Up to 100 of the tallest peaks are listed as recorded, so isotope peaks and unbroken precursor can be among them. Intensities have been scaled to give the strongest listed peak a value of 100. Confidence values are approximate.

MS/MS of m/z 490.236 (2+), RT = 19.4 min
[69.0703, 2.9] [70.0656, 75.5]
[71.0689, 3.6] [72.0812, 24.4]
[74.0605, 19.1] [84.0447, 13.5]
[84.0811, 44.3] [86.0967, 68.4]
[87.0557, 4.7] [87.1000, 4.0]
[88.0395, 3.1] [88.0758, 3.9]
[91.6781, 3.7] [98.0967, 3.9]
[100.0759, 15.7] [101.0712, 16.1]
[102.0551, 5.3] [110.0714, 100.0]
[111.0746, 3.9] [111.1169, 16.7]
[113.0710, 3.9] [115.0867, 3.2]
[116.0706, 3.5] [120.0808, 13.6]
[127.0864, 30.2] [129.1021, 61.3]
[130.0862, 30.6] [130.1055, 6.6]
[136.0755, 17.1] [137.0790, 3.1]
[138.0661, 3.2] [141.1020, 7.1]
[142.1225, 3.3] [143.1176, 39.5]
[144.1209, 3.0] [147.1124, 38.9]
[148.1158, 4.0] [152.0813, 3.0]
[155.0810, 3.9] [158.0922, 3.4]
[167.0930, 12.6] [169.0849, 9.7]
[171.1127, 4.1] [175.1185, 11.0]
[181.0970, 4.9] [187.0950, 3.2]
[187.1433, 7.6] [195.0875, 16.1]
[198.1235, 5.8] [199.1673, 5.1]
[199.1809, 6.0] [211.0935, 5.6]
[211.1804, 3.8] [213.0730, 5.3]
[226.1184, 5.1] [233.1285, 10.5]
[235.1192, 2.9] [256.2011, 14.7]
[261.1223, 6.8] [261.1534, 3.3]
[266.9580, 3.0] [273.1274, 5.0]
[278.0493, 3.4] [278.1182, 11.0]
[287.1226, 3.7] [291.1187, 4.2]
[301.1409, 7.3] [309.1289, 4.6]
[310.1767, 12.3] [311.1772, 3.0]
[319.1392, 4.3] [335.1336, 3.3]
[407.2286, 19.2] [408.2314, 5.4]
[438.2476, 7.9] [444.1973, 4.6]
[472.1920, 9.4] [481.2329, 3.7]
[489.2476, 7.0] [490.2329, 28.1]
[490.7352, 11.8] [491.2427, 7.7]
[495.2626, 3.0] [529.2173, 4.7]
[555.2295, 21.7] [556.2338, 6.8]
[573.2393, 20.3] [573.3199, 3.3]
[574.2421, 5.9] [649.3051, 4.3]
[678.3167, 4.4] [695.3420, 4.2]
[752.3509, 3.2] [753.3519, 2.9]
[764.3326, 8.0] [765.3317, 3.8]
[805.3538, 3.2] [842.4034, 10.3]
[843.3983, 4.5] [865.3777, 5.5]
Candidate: HGNYTPYK
ID confidence: confident
Modified residues: none
Calculated mass: 978.4559 Da
Intensity explained: 55%
Backbone bonds with an ion: 7 of 7
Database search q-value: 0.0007
Observed mass: 978.457 Da
Residues the ladder does not order: none
Ions assigned: 147.1124 [y1 +K], 310.1767 [y2 +Y], 407.2286 [y3 +P], 842.4034 [y7], 195.0875 [b2 +HG], 309.1289 [b3 +N], 472.1920 [b4 +Y], 573.2393 [b5 +T], 287.1226 [b5^2], 129.1021 [y1-H2O], 130.0862 [y1-NH3], 291.1187 [b3-H2O], 555.2295 [b5-H2O], 278.1182 [b5-H2O^2], 167.0930 [a2], 444.1973 [a4], 481.2329 [parent-H2O^2], 490.2329 [parent^2], 335.1336 [int(GNY)], 70.0656 [immonium P], 74.0605 [immonium T], 84.0811 [immonium K-NH3], 87.0557 [immonium N], 110.0714 [immonium H], 136.0755 [immonium Y], 71.0689 [immonium P+i], 111.0746 [immonium H+i], 130.1055 [y1-H2O+i], 137.0790 [immonium Y+i], 148.1158 [y1+i], 311.1772 [y2+i], 408.2314 [y3+i], 490.7352 [parent^2+i], 556.2338 [b5-H2O+i], 574.2421 [b5+i]

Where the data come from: Sample conditions: material: liver. Cleaved with trypsin. Spectra were acquired by HCD fragmentation.